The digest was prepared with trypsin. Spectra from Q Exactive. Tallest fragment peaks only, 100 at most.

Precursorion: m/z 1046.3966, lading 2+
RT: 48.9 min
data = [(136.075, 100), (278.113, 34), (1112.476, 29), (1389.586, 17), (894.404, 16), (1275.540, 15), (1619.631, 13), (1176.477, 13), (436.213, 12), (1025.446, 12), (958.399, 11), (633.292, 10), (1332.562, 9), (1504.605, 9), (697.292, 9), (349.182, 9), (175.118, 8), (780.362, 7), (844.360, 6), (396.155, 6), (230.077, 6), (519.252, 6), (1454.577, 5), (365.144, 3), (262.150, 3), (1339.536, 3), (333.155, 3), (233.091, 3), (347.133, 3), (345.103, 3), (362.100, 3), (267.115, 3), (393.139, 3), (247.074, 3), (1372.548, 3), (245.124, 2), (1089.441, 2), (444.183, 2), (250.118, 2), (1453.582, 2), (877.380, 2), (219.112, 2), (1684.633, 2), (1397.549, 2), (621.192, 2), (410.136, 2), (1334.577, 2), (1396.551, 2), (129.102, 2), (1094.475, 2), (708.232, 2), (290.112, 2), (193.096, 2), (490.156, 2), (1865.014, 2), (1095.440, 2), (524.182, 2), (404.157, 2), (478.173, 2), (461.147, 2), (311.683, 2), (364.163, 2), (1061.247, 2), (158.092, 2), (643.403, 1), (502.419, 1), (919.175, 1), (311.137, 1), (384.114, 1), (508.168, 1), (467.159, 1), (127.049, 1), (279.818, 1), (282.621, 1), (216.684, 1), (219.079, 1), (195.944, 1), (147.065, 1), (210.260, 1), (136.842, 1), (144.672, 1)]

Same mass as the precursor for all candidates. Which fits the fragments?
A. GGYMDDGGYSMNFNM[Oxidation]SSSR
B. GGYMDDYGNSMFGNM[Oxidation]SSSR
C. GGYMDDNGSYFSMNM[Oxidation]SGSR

A = GGYMDDGGYSMNFNM[Oxidation]SSSR. Count of matched b and y ions: 14 for A, 8 for B and 6 for C.

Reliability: 0.99
Ion assignments: 175.118 y1 +R, 262.150 y2 +S, 349.182 y3 +S, 436.213 y4 +S, 697.292 y6 +NM[Oxidation], 844.360 y7 +F, 958.399 y8 +N, 1089.441 y9 +M, 1176.477 y10 +S, 1339.536 y11 +Y, 1396.551 y12 +G, 1453.582 y13 +G, 278.113 b3 +GGY, 524.182 b5 +MD, 158.092 y1-NH3, 245.124 y2-NH3, 519.252 y5-CH4SO, 633.292 y6-CH4SO, 780.362 y7-CH4SO, 894.404 y8-CH4SO, 1025.446 y9-CH4SO, 1112.476 y10-CH4SO, 1275.540 y11-CH4SO, 1332.562 y12-CH4SO, 1389.586 y13-CH4SO, 1504.605 y14-CH4SO, 1619.631 y15-CH4SO, 621.192 b6-H2O, 250.118 a3, 219.079 internal SM, 230.077 internal DGG, 247.074 internal MD, 345.103 internal DDGG, 362.100 internal MDD, 365.144 internal GGYS, 393.139 internal DGGY, 410.136 internal YMD, 467.159 internal GYMD, 136.075 imm. Y, 1397.549 y12 M+1